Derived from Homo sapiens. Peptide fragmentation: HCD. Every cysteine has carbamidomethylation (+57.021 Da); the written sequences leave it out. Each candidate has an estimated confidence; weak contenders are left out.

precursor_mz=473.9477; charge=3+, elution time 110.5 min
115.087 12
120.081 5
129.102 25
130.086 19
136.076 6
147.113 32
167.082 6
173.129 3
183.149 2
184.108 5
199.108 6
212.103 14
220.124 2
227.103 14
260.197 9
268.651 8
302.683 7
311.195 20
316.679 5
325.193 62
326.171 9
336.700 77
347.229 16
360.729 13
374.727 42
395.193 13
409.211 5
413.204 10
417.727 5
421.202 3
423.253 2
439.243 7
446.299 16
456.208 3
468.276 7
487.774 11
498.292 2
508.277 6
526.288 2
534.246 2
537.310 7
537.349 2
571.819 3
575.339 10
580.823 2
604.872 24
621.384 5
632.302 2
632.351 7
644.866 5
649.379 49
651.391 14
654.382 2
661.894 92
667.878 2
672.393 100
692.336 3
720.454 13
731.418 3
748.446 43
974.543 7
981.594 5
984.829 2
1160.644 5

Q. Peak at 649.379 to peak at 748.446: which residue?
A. The match is valine (V): gap 99.067, residue mass 99.068.

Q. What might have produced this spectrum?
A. PNARPLVPEVSIK
How sure: 99%
Also possible: n/a

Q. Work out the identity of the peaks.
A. y1-H2O+ (129.102); y1-NH3+ (130.086); y1+ (147.113); a2+ (184.108); PE-CO internal (199.108); b2+ (212.103); b4++ (220.124); PE internal (227.103); y2+ (260.197); b5++ (268.651); b6-NH3++ (316.679); b6++ (325.193); VPE internal (326.171); y6++ (336.700); y3+ (347.229); b7++ (374.727); PEVS internal (413.204); b8++ (423.253); b4+ (439.243); y4+ (446.299); precursor-NH3+++ (468.276); b9++ (487.774); PEVSI internal (526.288); b10++ (537.310); b11-H2O++ (571.819); y5+ (575.339); b11++ (580.823); y11++ (604.872); a6+ (621.384); b6-NH3+ (632.351); b6+ (649.379); y6-H2O+ (654.382); y12++ (661.894); y6+ (672.393); a7+ (720.454); b7-NH3+ (731.418); b7+ (748.446); b9+ (974.543); y9+ (981.594); b11+ (1160.644)

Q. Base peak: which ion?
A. Ion: y6+. m/z: 672.393. Corresponds to the last 6 residues (PEVSIK), charge 1+.